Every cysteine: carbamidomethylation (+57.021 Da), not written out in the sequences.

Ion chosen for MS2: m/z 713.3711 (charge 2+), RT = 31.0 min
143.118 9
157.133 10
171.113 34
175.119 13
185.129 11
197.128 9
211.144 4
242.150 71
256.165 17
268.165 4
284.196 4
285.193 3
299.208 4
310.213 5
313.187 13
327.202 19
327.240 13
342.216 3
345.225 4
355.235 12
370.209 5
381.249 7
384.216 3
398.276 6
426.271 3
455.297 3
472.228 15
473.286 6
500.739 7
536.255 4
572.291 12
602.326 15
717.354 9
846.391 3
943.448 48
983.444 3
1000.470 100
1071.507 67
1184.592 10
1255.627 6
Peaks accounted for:
mz,ion
175.119,y1 +R
345.225,y3 +AV
473.286,y4 +Q
602.326,y5 +E
717.354,y6 +D
846.391,y7 +E
943.448,y8 +P
472.228,y8²⁺
1000.470,y9 +G
500.739,y9²⁺
1071.507,y10 +A
536.255,y10²⁺
1184.592,y11 +L
1255.627,y12 +A
171.113,b2 +VA
242.150,b3 +A
355.235,b4 +L
426.271,b5 +A
983.444,y9-NH3
143.118,a2
327.240,a4
398.276,a5
157.133,int AL-CO
185.129,int AL
256.165,int AAL
313.187,int ALAG
327.202,int AALA
Best match: VAALAGPEDEQAVR, 99%
Mods: none
Formula: C60H100N18O22
Calculated mass: 1424.7260 Da
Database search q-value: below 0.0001
From protein: Oxidoreductase (FRAAL4891, Q0RG57)
Protein positions: 174-187
Organism: Frankia alni
Residues whose order the peaks leave open: V1-A2, A12-V13

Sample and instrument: The material is from Frankia alni ACN14a. Proteins briefly run into SDS-PAGE, excised as a single band, trypsin-digested; peptides analysed by nanoLC-MS/MS on a Q Exactive HF. Sample conditions: strain: ACN14a. Enzyme used for proteolysis: trypsin.